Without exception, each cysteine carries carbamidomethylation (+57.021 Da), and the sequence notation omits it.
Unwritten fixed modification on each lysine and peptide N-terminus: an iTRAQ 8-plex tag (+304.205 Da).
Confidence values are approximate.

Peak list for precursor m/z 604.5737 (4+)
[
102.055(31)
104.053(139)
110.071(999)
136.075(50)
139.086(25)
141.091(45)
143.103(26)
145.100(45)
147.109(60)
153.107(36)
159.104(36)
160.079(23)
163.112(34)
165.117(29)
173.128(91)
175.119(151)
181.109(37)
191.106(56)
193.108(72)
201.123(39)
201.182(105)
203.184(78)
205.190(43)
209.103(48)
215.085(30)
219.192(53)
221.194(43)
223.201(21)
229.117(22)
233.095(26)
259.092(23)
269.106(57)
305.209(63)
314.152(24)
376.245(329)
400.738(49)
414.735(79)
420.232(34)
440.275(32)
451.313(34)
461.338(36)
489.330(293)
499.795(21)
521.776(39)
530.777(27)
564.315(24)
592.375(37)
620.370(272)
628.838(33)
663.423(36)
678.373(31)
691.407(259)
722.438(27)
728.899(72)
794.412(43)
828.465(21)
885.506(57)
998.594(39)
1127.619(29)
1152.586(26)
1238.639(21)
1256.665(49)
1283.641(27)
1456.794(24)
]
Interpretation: AIMAHMTVEEIYKDR
Assignment confidence: 90%
PTMs: only the fixed ones
Calculated mass: 2414.2911 Da
Matched intensity: 76%
Cleavages seen: 13 of 14
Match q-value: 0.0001
From protein: Flotillin (FLOT1, A0A8C2R548)
What each peak is:
imm(H): 110.071
b1: 376.245
b2: 489.330
b3: 620.370
b4: 691.407
y1: 175.119
imm(M): 104.053
internal TV-CO: 173.128
b5++: 414.735
y9++: 728.899
whole tag: 305.209
y4: 885.506
internal HM: 269.106
imm(Y): 136.075
y7: 1256.665
internal AH: 209.103
y10++: 794.412
y5: 998.594
internal TV: 201.123
b7-H2O++: 521.776
a3: 592.375
a2: 461.338
y7++: 628.838
y8++: 678.373
imm(E): 102.055
internal MT-H2O: 215.085
y6: 1127.619
b7++: 530.777
y3: 722.438
internal MT: 233.095
y6++: 564.315
y9: 1456.794
internal EE: 259.092
internal VE: 229.117
y7-H2O: 1238.639
b5: 828.465
y5++: 499.795

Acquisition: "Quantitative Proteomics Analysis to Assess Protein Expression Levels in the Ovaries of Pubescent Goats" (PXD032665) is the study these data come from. The sample under study is from Capra hircus. Sample conditions: strain: Anhui white goat; material: ovary; itraq mix: prepubertal and pubertal ovaries. Peptides were generated by digestion with trypsin. The instrument was Q Exactive HF.